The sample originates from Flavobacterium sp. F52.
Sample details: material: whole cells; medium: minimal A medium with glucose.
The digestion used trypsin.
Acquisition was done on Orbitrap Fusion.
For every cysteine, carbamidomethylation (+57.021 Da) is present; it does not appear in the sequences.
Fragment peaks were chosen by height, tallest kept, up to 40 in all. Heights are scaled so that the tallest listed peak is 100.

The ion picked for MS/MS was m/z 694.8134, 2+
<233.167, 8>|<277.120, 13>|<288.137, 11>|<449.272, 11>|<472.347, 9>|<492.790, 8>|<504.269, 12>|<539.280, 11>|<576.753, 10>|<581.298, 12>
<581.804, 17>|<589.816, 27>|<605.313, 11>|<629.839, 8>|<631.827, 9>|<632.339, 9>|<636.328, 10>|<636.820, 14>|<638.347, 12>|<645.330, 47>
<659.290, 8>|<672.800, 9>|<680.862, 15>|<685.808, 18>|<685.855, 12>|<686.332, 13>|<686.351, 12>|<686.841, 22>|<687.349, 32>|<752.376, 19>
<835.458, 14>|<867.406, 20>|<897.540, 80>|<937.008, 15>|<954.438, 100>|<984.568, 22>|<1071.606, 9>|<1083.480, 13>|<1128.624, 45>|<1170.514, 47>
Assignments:
504.269: y4
605.313: y5
752.376: y6
867.406: y7
954.438: y8
1083.480: y9
1170.514: y10
659.290: y11^2+
576.753: y10-H2O^2+
288.137: b3-H2O
685.808: prec-H2O^2+
Peptide call: AFSESDFTEDLK [0.99]
Elemental formula: C61H89N13O24 | Theoretical neutral mass: 1387.6143 Da | Error: -1.5 ppm | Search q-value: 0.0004 | Order not fixed by the main ion series: E9-K12
Likely interfering peptide: IFGSSPEAQIIVK [z=2] - y4 472.347, y8 897.540, y9 984.568, y10 1071.606, y11 1128.624